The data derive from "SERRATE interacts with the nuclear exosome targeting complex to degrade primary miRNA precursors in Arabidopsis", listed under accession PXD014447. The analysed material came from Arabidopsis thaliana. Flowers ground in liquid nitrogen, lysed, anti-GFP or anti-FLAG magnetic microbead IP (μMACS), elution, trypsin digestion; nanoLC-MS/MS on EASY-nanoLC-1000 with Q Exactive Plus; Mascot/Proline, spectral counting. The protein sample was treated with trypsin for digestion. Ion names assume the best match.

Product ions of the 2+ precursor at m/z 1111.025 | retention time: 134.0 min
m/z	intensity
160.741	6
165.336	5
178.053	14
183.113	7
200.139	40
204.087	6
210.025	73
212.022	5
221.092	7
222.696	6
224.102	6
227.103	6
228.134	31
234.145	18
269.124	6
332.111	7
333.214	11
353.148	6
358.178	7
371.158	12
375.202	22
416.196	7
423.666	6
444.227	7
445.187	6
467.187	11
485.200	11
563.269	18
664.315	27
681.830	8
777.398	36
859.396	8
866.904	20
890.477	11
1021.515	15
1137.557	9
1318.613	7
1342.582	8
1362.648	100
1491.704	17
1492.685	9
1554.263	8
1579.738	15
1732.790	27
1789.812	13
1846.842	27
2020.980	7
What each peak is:
m/z 234.15: y2
m/z 333.21: y3
m/z 563.27: y5
m/z 664.32: y6
m/z 777.40: y7
m/z 890.48: y8
m/z 1021.52: y9
m/z 1362.65: y12
m/z 681.83: y12^2
m/z 1491.70: y13
m/z 1732.79: y16
m/z 866.90: y16^2
m/z 1789.81: y17
m/z 1846.84: y18
m/z 228.13: b2
m/z 375.20: b3
m/z 859.40: b9
m/z 358.18: b3-17
m/z 200.14: a2
m/z 227.10: int(EP)
m/z 269.12: int(GGPG)
m/z 332.11: int(TDD)
m/z 371.16: int(PGSE)
Putative peptide: NLFGGPGSEPEDMILTDDVSK
Confidence in the match: 0.99
Intensity explained: 66% | Bond coverage: 13 of 20 | Precursor neutral mass: 2220.035 Da | Stretches of unproven order: N1-L2, P6-S8, P10-D12, S20-K21